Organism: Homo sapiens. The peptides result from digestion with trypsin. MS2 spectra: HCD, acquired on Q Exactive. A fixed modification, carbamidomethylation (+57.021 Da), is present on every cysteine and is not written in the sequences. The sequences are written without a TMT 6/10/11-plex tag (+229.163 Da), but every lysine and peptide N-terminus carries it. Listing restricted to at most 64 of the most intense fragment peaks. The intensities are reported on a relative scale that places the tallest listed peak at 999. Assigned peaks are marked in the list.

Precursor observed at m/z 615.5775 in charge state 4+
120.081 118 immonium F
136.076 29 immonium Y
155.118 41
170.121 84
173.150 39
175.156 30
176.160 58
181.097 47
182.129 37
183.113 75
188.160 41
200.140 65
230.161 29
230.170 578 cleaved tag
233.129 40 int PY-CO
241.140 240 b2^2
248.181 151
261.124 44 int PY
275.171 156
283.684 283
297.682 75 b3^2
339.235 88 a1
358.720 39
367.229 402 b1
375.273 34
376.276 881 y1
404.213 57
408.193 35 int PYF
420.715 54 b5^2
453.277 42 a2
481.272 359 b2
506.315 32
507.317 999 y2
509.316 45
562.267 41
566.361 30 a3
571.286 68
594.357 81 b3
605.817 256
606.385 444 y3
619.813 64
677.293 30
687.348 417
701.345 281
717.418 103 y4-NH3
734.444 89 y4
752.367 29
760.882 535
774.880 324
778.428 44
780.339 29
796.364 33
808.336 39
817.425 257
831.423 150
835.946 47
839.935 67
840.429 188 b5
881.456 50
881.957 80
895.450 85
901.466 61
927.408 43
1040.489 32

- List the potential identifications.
  #1 HNIMDFAM[+15.9949]PYFIQVMK, highly likely, 90%

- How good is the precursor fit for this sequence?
  Since the calculated m/z is 615.5727, the error works out to +7.8 ppm.

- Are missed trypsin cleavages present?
  There are none.